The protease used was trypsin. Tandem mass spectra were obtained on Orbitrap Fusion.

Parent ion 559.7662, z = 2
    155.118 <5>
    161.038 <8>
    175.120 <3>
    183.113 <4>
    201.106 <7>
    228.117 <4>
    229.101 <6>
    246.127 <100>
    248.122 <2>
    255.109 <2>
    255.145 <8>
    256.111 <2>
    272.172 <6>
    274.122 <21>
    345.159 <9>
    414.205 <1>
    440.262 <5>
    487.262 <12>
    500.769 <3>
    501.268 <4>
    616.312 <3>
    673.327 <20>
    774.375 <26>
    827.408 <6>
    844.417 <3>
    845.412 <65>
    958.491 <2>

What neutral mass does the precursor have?
Evaluating 2 × (m/z − 1.00728) gives 1117.518 Da.

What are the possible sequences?
C[+57.0215]IATGESQPR 0.99

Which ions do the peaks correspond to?
246.127 -> a2 | 845.412 -> y8 | 774.375 -> y7 | 274.122 -> b2 | 673.327 -> y6 | 487.262 -> y4 | 345.159 -> b3 | 255.145 -> y2-NH3 | 827.408 -> y8-H2O | 272.172 -> y2 | 175.120 -> y1 | 256.111 -> b2-H2O | 958.491 -> y9 | 414.205 -> y8-H2O++